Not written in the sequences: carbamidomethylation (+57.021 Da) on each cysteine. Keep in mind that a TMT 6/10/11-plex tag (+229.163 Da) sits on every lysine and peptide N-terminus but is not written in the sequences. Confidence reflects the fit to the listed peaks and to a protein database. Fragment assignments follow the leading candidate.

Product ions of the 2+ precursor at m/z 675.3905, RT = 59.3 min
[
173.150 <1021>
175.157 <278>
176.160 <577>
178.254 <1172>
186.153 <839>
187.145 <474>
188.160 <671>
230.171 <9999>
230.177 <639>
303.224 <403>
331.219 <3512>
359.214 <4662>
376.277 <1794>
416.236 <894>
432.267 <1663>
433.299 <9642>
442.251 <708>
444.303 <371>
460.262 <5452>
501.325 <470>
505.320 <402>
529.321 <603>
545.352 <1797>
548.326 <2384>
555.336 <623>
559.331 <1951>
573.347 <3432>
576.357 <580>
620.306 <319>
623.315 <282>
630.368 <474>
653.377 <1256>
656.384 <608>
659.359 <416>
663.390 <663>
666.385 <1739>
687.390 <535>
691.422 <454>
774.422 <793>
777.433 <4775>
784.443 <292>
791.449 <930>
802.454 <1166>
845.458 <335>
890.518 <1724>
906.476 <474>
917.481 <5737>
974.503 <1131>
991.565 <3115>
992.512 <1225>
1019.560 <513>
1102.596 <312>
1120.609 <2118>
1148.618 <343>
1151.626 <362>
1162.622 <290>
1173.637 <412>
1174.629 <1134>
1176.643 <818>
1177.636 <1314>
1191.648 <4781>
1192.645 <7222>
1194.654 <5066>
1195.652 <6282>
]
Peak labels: 376.277 is y1 +K, 505.320 is y2 +E, 576.357 is y3 +A, 663.390 is y4 +S, 791.449 is y5 +Q, 906.476 is y6 +D, 1019.560 is y7 +L, 331.219 is b1 +T, 444.303 is b2 +L, 559.331 is b3 +D, 687.390 is b4 +Q, 774.422 is b5 +S, 845.458 is b6 +A, 974.503 is b7 +E, 303.224 is a1, 666.385 is prec-H2O++, 230.171 is whole tag
Call: TLDQSAEK [probable, 90%]
Calculated mass: 1348.7604 Da
Share of listed intensity explained: 22%
Cleavages seen: 7 of 7
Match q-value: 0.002
Protein: Small ribosomal subunit protein uS10 (rpsJ, B8G1W5)
Organism: Desulfitobacterium hafniense
Neutral mass: 1348.766 Da
Order not shown by the fragments: none
Further peaks fit a co-eluting peptide: ETITQDGK [z=2] - 433.299 is y2, 460.262 is b2, 548.326 is y3, 573.347 is b3, 777.433 is y5, 802.454 is b5, 890.518 is y6, 917.481 is b6, 991.565 is y7

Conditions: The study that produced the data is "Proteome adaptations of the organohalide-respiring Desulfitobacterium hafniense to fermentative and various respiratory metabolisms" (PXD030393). The sample analysed here came from Desulfitobacterium hafniense DCB-2. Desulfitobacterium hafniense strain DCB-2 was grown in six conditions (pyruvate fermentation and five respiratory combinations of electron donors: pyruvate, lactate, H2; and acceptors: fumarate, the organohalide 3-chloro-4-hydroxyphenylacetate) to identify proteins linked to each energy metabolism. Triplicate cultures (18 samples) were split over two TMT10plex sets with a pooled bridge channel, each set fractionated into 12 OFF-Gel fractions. Conditions of this sample: strain: DCB-2; material: cells; extract: OFF-Gel peptide fraction; fraction: 01. Enzyme: trypsin. The instrument in this experiment was Orbitrap Fusion Lumos; ions were fragmented by HCD.